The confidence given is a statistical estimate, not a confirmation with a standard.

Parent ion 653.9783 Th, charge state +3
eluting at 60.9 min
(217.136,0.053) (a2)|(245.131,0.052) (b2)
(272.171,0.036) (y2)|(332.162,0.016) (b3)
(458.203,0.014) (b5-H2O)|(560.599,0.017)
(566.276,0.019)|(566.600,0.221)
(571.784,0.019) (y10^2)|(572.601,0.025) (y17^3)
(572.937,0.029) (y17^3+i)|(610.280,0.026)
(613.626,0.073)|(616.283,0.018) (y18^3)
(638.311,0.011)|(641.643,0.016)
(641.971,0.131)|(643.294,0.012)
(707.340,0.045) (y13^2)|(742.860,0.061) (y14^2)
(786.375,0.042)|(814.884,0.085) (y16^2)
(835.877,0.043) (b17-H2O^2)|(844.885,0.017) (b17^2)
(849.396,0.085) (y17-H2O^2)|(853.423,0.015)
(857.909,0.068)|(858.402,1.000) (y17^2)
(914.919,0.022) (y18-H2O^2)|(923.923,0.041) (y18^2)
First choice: LMSGSADGVGVQ(deam)ATFHEPR
Probability correct: 0.85
PTMs: deamidation on Q12 | Theoretical neutral mass: 1958.9156 Da | Precursor mass error: -1.3 ppm | Intensity explained: 72% | Bonds covered: 7 of 18 | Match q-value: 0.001 | Observed mass: 1958.913 Da | Order not fixed by the main ion series: G4-S5, D7-V9, G10-E17, P18-R19

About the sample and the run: enzyme=trypsin. Precursors were fragmented using CID; instrument: LTQ Orbitrap Velos.